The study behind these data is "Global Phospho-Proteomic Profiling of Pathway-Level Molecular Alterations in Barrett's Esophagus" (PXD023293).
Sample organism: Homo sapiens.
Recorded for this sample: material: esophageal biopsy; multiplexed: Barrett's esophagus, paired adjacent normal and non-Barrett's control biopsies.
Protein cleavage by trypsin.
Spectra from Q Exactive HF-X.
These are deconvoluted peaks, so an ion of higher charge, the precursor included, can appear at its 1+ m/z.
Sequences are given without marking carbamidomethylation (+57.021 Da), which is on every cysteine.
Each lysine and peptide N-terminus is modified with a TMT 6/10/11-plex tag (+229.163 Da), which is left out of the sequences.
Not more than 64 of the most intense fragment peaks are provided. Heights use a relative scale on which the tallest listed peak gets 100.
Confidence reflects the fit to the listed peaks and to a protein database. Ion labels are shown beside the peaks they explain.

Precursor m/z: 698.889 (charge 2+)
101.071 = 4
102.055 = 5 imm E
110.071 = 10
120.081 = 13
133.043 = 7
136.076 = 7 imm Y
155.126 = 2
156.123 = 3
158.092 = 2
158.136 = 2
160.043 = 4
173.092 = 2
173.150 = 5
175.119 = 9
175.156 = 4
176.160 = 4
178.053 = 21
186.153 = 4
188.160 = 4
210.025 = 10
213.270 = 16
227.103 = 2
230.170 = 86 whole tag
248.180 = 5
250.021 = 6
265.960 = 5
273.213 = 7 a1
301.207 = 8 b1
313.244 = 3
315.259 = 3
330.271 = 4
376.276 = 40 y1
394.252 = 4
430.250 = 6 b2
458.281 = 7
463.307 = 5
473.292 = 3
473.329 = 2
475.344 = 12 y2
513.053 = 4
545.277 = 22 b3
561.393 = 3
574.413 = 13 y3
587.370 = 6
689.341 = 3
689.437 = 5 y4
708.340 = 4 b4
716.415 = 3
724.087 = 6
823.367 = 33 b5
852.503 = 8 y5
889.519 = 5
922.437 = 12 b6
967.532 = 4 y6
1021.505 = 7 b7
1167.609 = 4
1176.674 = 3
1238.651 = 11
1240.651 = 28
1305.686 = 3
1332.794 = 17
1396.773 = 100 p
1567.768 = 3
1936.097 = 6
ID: AEDYDVVK (99%)
PTMs: only the fixed ones
Intensity explained: 58%
Backbone bonds with an ion: 7 of 7
Source protein: Rho-associated protein kinase 2 (ROCK2, O75116)
Protein positions: 89-96
Organism: Homo sapiens
Stretches of unproven order: none